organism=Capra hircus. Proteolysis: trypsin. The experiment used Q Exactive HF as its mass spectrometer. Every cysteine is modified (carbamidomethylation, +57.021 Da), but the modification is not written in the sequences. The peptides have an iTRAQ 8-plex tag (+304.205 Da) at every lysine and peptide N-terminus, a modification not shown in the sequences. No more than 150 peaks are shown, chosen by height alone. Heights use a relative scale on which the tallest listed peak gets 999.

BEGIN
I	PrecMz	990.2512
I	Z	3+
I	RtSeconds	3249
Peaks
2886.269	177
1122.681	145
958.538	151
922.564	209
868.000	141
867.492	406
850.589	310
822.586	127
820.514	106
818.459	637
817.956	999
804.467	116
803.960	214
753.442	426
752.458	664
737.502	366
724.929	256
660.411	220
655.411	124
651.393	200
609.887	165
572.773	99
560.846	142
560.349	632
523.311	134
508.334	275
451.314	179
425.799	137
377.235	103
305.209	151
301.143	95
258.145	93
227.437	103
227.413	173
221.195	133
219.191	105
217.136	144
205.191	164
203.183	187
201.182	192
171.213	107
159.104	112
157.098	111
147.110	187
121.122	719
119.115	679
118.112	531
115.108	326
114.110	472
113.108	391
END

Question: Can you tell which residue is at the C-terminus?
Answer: Lysine (K)

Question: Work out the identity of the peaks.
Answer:
- tag reporter, 113.108
- tag reporter, 114.110
- tag reporter, 115.108
- tag reporter, 118.112
- tag reporter, 119.115
- tag reporter, 121.122
- int. SLG, 258.145
- intact tag, 305.209
- b2(2+), 425.799
- y1, 451.314
- y2, 508.334
- b5(2+), 560.349
- b5(2+) M+1, 560.846
- b6(2+), 609.887
- b7-18(2+), 651.393
- y3, 655.411
- b7(2+), 660.411
- b8(2+), 724.929
- b1, 737.502
- y4, 752.458
- b9(2+), 753.442
- b10(2+), 817.956
- b10(2+) M+1, 818.459
- a2, 822.586
- b2, 850.589
- b11(2+), 867.492
- b11(2+) M+1, 868.000
- y6, 922.564
- b13-18(2+), 958.538
- y8, 1122.681

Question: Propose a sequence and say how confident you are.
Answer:
1) KLPGDVTEGEVISLGLPFGK, 0.99

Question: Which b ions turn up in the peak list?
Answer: b1, b2, b5, b6, b7, b8, b9, b10 and b11.

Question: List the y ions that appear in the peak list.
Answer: y1, y2, y3, y4, y6 and y8.

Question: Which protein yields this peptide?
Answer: Polypyrimidine tract-binding protein 1 (PTBP1, A0A8C2S7S1), residues 181 to 200.